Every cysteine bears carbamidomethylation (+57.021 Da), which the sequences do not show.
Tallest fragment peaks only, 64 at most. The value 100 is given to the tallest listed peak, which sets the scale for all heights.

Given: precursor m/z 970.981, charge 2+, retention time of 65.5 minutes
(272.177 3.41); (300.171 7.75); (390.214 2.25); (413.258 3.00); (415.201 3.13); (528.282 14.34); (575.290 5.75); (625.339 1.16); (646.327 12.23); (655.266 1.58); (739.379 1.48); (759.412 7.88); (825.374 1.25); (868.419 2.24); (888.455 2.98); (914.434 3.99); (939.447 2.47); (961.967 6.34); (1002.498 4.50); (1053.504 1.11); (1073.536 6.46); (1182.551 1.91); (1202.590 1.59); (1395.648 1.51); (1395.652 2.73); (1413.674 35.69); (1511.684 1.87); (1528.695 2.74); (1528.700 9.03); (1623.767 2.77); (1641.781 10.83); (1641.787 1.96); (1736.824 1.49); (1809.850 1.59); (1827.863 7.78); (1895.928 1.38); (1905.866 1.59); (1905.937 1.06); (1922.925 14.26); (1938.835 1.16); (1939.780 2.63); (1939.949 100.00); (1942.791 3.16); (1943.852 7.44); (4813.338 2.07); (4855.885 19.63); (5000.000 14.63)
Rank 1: IWLDPNEANEIANANTR, 99%
Modifications: none | Monoisotopic mass: 1939.9388 Da | Matched intensity: 48% | Bonds covered: 13 of 16 | Measured neutral mass: 1939.947 Da | Order not fixed by the main ion series: N13-A14, N15-R17
Peak labels: 390.21 (y3) | 575.29 (y5) | 646.33 (y6) | 759.41 (y7) | 888.46 (y8) | 1002.50 (y9) | 1073.54 (y10) | 1413.67 (y13) | 1528.70 (y14) | 1641.78 (y15) | 1827.86 (y16) | 914.43 (y16++) | 300.17 (b2) | 413.26 (b3) | 528.28 (b4) | 625.34 (b5) | 739.38 (b6) | 868.42 (b7) | 1053.50 (b9) | 1182.55 (b10) | 1395.65 (y13-H2O) | 1511.68 (y14-NH3) | 1623.77 (y15-H2O) | 1809.85 (y16-H2O) | 272.18 (a2) | 961.97 (parent-H2O++) | 415.20 (int WLD) | 655.27 (int PNEANE)

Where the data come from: The sample material stems from Adineta vaga. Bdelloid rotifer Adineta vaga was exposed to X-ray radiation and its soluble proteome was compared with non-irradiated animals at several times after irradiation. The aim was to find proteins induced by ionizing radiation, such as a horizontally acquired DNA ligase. The sample: material: whole animal soluble protein extract. Proteolytic enzyme: trypsin. Instrument of acquisition: timsTOF Pro.